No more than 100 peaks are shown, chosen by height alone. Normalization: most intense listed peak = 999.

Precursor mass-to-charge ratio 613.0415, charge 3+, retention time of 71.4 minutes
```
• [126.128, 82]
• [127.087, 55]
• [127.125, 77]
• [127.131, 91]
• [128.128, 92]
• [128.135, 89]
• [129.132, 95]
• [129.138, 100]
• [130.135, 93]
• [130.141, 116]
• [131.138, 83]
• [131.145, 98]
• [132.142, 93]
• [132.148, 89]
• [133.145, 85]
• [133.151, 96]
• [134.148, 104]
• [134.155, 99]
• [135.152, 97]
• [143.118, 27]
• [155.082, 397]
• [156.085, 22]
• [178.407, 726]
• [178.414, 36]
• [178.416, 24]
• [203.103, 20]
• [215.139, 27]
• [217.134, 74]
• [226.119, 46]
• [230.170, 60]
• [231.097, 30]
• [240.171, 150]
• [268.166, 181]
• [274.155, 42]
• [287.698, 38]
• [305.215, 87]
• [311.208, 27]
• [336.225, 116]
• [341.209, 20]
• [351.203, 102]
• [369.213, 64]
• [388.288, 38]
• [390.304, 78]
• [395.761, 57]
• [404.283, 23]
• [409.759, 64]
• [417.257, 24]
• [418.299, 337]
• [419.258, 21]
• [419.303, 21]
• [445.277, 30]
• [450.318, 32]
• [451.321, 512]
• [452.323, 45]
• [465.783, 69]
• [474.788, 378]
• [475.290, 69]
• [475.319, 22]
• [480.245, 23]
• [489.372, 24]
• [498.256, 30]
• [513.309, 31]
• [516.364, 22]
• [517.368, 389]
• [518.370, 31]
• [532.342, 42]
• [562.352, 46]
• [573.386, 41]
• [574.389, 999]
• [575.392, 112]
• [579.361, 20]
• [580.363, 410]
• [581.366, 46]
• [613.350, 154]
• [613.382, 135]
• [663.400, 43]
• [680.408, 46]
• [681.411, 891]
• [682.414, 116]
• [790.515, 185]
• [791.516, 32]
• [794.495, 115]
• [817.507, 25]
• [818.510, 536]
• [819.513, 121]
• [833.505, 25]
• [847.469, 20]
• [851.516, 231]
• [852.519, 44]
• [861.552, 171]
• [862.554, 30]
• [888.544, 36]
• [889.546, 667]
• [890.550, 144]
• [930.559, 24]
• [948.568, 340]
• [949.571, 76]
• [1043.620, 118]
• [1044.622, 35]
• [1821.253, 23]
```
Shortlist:
1) (tmtpro)-LVGPFAPGITEK(tmtpro) (prob. 0.99)
Monoisotopic mass: 1836.1006 Da
Error: +1.1 ppm
Bonds covered: 10 of 11
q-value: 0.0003
Protein: Perilipin-3 (PLIN3, O60664)
Location: 417-428
Species: Homo sapiens
Measured neutral mass: 1836.103 Da
Residues whose order the peaks leave open: P4-F5
Matched peaks: 574.389: b3, 681.411: y3, 889.546: b6, 818.510: b5, 451.321: y1, 580.363: y2, 155.082: internal GP, 517.368: b2, 474.788: y6(2+), 948.568: y6, 418.299: b1, 851.516: y5, 790.515: a5, 268.166: internal PGI, 861.552: a6, 890.550: b6 iso1, 819.513: b5 iso1, 1043.620: b8, 130.141: reporter, 682.414: y3 iso1, 794.495: y4, 575.392: b3 iso1, 134.148: reporter, 129.138: reporter, 134.155: reporter, 131.145: reporter, 135.152: reporter, 133.151: reporter, 129.132: reporter, 130.135: reporter, 132.142: reporter, 128.128: reporter, 127.131: reporter, 128.135: reporter, 132.148: reporter, 305.215: whole tag, 133.145: reporter, 131.138: reporter, 126.128: reporter, 390.304: a1, 127.125: reporter, 949.571: y6 iso1, 475.290: y6(2+) iso1, 465.783: y6-H2O(2+), 369.213: internal PGIT, 127.087: internal GP-CO, 226.119: internal APG, 562.352: y2-H2O, 581.366: y2 iso1, 452.323: y1 iso1, 852.519: y5 iso1, 663.400: y3-H2O, 1044.622: b8 iso1, 791.516: a5 iso1, 518.370: b2 iso1, 862.554: a6 iso1, 231.097: internal TE, 498.256: internal PGITE, 215.139: internal IT, 833.505: y5-H2O, 489.372: a2, 930.559: y6-H2O, 417.257: y5-H2O(2+), 156.085: internal GP iso1, 419.303: b1 iso1, 341.209: y3(2+), 203.103: internal TE-CO

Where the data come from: Material from Homo sapiens was analysed. Recorded for this sample: strain: HCT116; material: cell lysate; extract: soluble fraction after 48-58 °C heat gradient; multiplexed treatments: water control, O-acetyl-ADP-ribose, ADP-ribose, nicotinamide, NAD, AMP (1 mM each). The protein sample was treated with trypsin for digestion. Run on Orbitrap Fusion Lumos, fragmented with HCD.